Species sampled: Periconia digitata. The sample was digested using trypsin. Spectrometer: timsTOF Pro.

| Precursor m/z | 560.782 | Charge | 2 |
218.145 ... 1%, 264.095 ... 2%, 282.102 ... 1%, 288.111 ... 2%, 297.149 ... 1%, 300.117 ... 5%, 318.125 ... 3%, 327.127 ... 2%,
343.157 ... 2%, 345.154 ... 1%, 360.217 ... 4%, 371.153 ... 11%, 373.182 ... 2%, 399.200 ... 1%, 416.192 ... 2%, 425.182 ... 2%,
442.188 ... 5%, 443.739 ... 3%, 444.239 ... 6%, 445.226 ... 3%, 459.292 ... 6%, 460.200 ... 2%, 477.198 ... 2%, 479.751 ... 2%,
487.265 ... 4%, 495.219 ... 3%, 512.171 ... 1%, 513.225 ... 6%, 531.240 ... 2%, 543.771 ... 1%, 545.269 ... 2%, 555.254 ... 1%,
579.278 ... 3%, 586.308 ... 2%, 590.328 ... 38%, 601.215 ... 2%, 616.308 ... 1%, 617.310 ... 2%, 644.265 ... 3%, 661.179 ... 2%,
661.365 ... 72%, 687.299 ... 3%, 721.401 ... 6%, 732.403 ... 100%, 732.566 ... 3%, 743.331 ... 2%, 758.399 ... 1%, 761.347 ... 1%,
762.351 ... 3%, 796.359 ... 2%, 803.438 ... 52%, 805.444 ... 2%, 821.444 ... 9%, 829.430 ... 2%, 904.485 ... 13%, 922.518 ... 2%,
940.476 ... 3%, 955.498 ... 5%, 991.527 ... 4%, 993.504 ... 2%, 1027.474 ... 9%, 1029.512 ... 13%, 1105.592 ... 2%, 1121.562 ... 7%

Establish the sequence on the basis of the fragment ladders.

The precursor m/z of 560.782 at charge 2+ translates to a neutral mass of 1119.549 Da.

For the y series, read from the C-terminus and start from water plus a proton (19.018):
y2 218.145: +199.127 = possibly A + K (order not shown)
y4 360.217: +142.072 = perhaps A + A
y5 459.292: +99.075 = V
y6 590.328: +131.036 = M
y7 661.365: +71.037 = A
y8 732.403: +71.038 = A
y9 803.438: +71.035 = A
y10 904.485: +101.047 = T
y11 991.527: +87.042 = S
Remaining mass between the last y ion and MH+: 129.03 = E

From a start of one proton (1.007), the b ions read from the N-terminal end:
b ion 318.125: +317.118 = possibly M + W (order not shown)
b ion 460.200: +142.075 = perhaps A + A
b ion 531.240: +71.040 = A
b ion 761.347: +230.107 = possibly E + T, or M + V (order not shown)

Sequence with mass gaps: ESTAAAMV[gap 142.072][gap 199.127].

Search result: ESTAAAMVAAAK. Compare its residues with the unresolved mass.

- AA: calculated 142.074, observed 142.072
- AK: calculated 199.132, observed 199.127
The whole peptide comes to 1119.559 Da, against 1119.549 measured.

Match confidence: near certain
Peaks accounted for: 218.145: y2; 360.217: y4; 459.292: y5; 590.328: y6; 661.365: y7; 732.403: y8; 803.438: y9; 904.485: y10; 991.527: y11; 318.125: b3; 460.200: b5; 531.240: b6; 761.347: b8; 443.739: y10-H2O++; 444.239: y10-NH3++; 487.265: y11-H2O++; 300.117: b3-H2O; 371.153: b4-H2O; 442.188: b5-H2O; 513.225: b6-H2O; 644.265: b7-H2O; 743.331: b8-H2O; 345.154: int(AAAM)